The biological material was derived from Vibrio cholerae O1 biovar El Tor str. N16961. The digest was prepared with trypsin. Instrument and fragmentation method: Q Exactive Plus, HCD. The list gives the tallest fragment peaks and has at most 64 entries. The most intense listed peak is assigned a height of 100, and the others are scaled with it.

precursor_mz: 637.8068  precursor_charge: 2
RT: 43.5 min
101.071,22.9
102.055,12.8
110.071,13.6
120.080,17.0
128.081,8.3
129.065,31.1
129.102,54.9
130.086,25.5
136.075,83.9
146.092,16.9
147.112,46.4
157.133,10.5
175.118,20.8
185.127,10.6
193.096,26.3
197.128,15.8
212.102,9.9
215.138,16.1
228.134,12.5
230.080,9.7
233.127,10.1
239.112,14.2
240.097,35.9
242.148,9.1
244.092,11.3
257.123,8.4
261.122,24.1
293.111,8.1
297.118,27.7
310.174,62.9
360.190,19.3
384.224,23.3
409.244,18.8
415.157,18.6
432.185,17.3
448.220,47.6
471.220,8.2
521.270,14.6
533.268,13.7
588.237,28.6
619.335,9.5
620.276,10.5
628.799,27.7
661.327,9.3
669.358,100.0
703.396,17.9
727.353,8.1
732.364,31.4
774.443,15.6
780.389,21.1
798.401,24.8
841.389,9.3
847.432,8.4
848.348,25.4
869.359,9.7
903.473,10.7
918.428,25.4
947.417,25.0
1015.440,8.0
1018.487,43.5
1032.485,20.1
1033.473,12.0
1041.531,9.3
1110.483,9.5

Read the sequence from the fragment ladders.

At charge 2+, a precursor m/z of 637.8068 gives a neutral mass of 1273.599 Da.

y series (read from the C-terminus; start 19.018, water plus a proton):
y1 147.112: +128.094 = K
y2 310.174: +163.062 = Y
y3 409.244: +99.070 = V
y5 669.358: +260.114 = tentatively L/I + M(+15.99), or P + Y, order unknown
y6 798.401: +129.043 = E
y8 1018.487: +220.086 = tentatively G + Y, order unknown
Subtracting the last y ion from MH+: 256.12 = a mass that would fit Q + Q

Sequence with mass gaps: [256.12][220.086]E[260.114]VYK.

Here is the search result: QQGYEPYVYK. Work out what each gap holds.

QQ accounts for the 256.12 gap (calc. 256.117).
GY accounts for the 220.086 gap (calc. 220.085).
PY accounts for the 260.114 gap (calc. 260.116).
Calculated mass 1273.598 Da; observed 1273.599 Da.

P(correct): 99%
Assigned peaks:
| m/z | ion |
|---|---|
| 669.358 | y5 |
| 136.075 | immonium Y |
| 310.174 | y2 |
| 129.102 | y1-H2O |
| 147.112 | y1 |
| 1018.487 | y8 |
| 240.097 | b2-NH3 |
| 588.237 | b5-H2O |
| 297.118 | b3-NH3 |
| 628.799 | p-H2O^2 |
| 130.086 | y1-NH3 |
| 848.348 | b7-H2O |
| 947.417 | b8-H2O |
| 798.401 | y6 |
| 261.122 | int PY |
| 101.071 | a1 |
| 780.389 | y6-H2O |
| 360.190 | int PYV |
| 409.244 | y3 |
| 239.112 | b2-H2O |
| 102.055 | immonium E |
| 233.127 | int PY-CO |
| 1110.483 | b9-H2O |
| 257.123 | b2 |
| 293.111 | int YE |